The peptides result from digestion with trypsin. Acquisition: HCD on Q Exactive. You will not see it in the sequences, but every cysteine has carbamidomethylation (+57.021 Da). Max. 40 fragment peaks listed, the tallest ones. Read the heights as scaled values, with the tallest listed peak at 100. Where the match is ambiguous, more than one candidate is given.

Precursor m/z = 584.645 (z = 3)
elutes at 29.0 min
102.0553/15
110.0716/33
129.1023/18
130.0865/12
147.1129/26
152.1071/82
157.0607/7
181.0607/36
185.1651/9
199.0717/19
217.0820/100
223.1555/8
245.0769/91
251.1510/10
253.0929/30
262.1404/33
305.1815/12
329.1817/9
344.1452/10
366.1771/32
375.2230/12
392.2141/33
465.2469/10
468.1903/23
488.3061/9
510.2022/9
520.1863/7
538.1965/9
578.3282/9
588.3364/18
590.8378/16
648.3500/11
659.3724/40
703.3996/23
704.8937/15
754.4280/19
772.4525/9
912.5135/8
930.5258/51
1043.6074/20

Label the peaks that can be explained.
y1 = 147.1129, y3 = 305.1815, y4 = 392.2141, y5 = 588.3364, y6 = 659.3724, y7 = 772.4525, y9 = 930.5258, y10 = 1043.6074, y11^2+ = 590.8378, y12^2+ = 648.3500, y13^2+ = 704.8937, y14^2+ = 754.4280, b2 = 245.0769, b3 = 344.1452, y1-H2O = 129.1023, y1-NH3 = 130.0865, y9-H2O = 912.5135, a2 = 217.0820, HL-CO internal = 223.1555, HL internal = 251.1510, DH internal = 253.0929, IDH internal = 366.1771, VIDH internal = 465.2469, immonium E = 102.0553, immonium H = 110.0716

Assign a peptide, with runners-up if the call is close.
DEVIDHLGTIAK[Crotonyl]SGTK
Est. probability: 0.99

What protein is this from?
Chaperone protein HtpG (htpG, P0A6Z5), residues 88 to 103.

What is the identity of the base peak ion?
The signal at m/z 217.0820 corresponds to a2, namely the first 2 residues (DE), charge 1+, minus CO.

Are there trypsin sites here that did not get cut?
None were missed.

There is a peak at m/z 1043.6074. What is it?
mz=1043.6074; ion=y10; description=the last 10 residues (LGTIAKSGTK), charge 1+